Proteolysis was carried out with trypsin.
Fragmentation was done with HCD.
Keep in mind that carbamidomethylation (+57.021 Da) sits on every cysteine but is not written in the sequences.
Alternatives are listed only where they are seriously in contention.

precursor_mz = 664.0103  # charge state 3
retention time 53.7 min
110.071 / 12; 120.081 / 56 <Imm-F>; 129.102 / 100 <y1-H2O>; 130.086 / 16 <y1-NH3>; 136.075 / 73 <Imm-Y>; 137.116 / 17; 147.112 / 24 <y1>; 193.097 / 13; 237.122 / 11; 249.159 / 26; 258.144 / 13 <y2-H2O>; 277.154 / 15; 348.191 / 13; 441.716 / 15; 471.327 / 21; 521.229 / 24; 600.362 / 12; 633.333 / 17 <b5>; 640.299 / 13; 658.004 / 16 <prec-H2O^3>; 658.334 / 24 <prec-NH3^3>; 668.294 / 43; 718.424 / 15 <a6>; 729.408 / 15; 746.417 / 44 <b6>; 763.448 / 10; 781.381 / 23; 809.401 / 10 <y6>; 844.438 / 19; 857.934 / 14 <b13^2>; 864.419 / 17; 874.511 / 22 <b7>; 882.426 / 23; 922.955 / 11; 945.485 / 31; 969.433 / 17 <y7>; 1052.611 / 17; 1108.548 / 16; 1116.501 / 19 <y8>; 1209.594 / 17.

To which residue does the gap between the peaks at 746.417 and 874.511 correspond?
Delta = 128.094; match: lysine (K) (residue mass 128.095).

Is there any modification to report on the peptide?
No modifications to list.

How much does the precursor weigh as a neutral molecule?
Mass (neutral) 1989.009 Da, computed as (m/z − 1.00728) × 3.

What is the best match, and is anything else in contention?
YRLEALKFCEEFKEK, confident